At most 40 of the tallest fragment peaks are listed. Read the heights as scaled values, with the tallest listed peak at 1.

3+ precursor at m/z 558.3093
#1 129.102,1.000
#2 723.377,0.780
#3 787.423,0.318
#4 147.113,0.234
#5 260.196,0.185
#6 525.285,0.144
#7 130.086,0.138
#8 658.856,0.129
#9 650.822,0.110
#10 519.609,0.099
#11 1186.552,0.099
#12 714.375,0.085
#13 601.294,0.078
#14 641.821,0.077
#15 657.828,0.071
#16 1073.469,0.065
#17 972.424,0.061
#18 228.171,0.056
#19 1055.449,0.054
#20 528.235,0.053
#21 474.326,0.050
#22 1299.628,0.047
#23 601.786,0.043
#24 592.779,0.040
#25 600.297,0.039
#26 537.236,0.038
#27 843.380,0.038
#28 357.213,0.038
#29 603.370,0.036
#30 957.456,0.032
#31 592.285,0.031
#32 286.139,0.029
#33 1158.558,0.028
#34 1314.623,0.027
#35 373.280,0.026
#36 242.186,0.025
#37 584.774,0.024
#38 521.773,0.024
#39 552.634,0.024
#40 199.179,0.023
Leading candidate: VKEGREEEIETIIK - 99%
Formula: C72H125N19O26
Share of listed intensity explained: 78%
Backbone bonds with an ion: 9 of 13
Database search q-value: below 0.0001
Taxon: Bacillus atrophaeus
Measured neutral mass: 1671.906 Da
Residues whose order the peaks leave open: G4-E8
Interpreted peaks: 129.102 = y1-H2O; 130.086 = y1-NH3; 147.113 = y1; 228.171 = b2; 242.186 = y2-H2O; 260.196 = y2; 357.213 = b3; 373.280 = y3; 474.326 = y4; 525.285 = y13^3; 552.634 = prec-NH3^3; 600.297 = b10^2; 603.370 = y5; 641.821 = b11-H2O^2; 650.822 = b11^2; 658.856 = y11^2; 714.375 = y12-H2O^2; 723.377 = y12^2; 787.423 = y13^2; 957.456 = b8

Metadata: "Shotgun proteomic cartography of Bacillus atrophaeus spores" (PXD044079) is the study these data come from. The sample derives from Bacillus atrophaeus ATCC 9372. Conditions of this sample: strain: ATCC 9372; material: spores; extract: SDS-PAGE single band, trypsin digest. The peptides come from proteins digested with trypsin. Spectrometer: Q Exactive HF.